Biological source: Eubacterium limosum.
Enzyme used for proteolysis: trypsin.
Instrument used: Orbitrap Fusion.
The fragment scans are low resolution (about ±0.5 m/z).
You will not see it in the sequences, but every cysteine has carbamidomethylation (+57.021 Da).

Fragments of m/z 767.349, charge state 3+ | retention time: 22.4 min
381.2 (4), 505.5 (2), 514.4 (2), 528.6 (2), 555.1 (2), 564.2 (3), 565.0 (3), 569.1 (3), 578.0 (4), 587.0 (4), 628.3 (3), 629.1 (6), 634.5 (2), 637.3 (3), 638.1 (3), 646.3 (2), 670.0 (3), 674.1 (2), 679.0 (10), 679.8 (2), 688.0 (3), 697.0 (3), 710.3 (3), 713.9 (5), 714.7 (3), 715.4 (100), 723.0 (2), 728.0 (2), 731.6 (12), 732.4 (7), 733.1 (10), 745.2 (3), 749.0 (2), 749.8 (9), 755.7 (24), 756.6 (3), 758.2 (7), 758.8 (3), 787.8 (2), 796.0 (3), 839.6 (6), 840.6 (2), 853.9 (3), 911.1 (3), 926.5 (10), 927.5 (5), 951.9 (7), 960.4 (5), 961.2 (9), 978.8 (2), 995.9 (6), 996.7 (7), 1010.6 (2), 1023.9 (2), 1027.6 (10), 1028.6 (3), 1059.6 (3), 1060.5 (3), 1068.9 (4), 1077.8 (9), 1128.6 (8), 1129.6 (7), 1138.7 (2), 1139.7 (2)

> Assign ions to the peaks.
381.2 → y3+ +AYK
710.3 → y6+ +DDV
839.6 → y7+ +E
926.5 → y8+ +S
1027.6 → y9+ +T
1128.6 → y10+ +T
587.0 → b12++
688.0 → b14++ +TT
731.6 → b15++ +S
911.1 → b18++ +EDD
1077.8 → b21++ +VAY
679.0 → b14-H2O++
840.6 → y7+ M+1
927.5 → y8+ M+1
1028.6 → y9+ M+1
1129.6 → y10+ M+1

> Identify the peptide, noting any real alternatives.
VHGGATAVDNSYTTSEDDVAYK
ID confidence: almost certain, 99%
Other possibilities: none close

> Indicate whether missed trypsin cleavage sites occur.
No missed sites.